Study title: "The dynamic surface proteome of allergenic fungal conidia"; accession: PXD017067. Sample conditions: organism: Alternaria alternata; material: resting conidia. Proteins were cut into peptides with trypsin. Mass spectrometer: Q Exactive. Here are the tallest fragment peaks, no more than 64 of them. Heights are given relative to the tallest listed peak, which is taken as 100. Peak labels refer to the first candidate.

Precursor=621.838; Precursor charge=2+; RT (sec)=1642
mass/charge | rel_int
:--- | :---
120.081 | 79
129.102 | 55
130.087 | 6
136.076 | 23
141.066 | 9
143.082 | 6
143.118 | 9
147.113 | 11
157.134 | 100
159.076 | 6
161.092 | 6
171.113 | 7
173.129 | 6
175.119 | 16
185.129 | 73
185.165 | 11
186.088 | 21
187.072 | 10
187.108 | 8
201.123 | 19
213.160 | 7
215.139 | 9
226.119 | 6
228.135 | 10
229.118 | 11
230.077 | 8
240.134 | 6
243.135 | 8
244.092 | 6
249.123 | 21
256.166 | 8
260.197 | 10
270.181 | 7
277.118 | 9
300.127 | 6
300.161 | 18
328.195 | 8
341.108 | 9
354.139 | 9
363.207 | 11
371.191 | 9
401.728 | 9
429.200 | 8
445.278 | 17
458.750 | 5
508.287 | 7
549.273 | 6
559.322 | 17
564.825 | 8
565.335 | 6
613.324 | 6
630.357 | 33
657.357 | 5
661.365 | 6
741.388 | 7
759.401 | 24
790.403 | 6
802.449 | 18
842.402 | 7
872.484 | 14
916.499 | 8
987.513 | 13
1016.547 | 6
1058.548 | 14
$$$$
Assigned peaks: y1 +K at 147.113, y2 +I at 260.197, y4 +GQ at 445.278, y5 +N at 559.322, y6 +A at 630.357, y7 +E at 759.401, y8 +L at 872.484, y9 +D at 987.513, y10 +A at 1058.548, b2 +AL at 185.129, b3 +A at 256.166, b4 +D at 371.191, b6 +LE at 613.324, y1-H2O at 129.102, y1-NH3 at 130.087, y7-H2O at 741.388, a2 at 157.134, int. ADLE at 429.200
Candidates, best first:
1. ALADLEANGQIK 99%
Modified residues: none | Calculated monoisotopic mass: 1241.6616 Da | Backbone bonds with an ion: 9 of 11 | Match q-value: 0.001 | Protein match: 40S ribosomal protein S25 (AA0117_g704, A0A177DVP4) | Residues: 67-78